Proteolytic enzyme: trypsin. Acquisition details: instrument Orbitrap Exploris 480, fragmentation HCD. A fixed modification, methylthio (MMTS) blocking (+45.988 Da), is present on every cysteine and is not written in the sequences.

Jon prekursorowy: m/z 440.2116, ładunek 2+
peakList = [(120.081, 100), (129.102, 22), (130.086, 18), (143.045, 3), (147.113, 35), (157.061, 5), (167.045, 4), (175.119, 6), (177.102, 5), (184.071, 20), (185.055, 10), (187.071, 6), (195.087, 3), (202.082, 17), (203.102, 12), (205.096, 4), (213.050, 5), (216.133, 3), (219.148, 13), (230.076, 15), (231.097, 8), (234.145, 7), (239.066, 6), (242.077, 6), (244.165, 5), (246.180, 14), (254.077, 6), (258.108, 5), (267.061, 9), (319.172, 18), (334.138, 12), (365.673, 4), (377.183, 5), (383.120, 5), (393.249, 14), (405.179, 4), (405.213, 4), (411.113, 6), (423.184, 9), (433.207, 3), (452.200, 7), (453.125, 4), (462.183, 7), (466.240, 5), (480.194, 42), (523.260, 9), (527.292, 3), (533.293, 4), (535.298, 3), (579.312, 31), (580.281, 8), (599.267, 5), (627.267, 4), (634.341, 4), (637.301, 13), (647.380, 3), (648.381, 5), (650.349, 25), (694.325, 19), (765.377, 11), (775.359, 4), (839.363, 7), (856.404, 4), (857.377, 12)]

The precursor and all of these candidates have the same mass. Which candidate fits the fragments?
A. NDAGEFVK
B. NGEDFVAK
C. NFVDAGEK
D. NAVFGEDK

Which one? A, NDAGEFVK. Matched b and y ions per candidate: 7 for A, 3 for B, 2 for C and 2 for D.

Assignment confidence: 0.99
Identified fragments: 147.113 (y1) | 246.180 (y2) | 393.249 (y3) | 579.312 (y5) | 650.349 (y6) | 765.377 (y7) | 230.076 (b2) | 129.102 (y1-18) | 130.086 (y1-17) | 213.050 (b2-17) | 202.082 (a2) | 187.071 (internal DA) | 258.108 (internal AGE) | 334.138 (internal GEF) | 405.179 (internal AGEF) | 433.207 (internal GEFV) | 120.081 (imm(F))